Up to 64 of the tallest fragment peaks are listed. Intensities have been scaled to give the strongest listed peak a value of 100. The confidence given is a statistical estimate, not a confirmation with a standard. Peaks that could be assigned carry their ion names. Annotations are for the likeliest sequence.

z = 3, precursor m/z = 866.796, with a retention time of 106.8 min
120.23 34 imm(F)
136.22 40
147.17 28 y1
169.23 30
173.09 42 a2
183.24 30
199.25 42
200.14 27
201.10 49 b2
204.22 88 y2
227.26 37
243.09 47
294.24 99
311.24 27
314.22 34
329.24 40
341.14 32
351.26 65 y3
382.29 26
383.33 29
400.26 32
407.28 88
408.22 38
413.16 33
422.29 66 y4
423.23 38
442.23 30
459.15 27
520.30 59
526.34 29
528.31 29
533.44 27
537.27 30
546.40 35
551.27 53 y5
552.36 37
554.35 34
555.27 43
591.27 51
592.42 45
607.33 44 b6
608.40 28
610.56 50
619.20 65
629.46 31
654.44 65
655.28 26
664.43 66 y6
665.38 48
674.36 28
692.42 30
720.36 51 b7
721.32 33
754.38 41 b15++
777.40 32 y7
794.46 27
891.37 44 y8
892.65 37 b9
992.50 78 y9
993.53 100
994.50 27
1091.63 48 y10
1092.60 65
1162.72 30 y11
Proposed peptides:
- AEPPVIIATSTNNQAVTNIIEAFGK [0.99]
Modified residues: none
Formula: C115H188N30O38
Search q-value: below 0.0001

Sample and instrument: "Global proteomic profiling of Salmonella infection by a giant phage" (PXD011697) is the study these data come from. Experimental condition: organism: Salmonella enterica serovar Typhimurium; material: cells; medium: M9CA medium with glucose. Digestion enzyme: trypsin. Tandem mass spectra were obtained on Orbitrap Fusion Lumos. Fragments were measured at unit resolution, so match them within 0.5 m/z.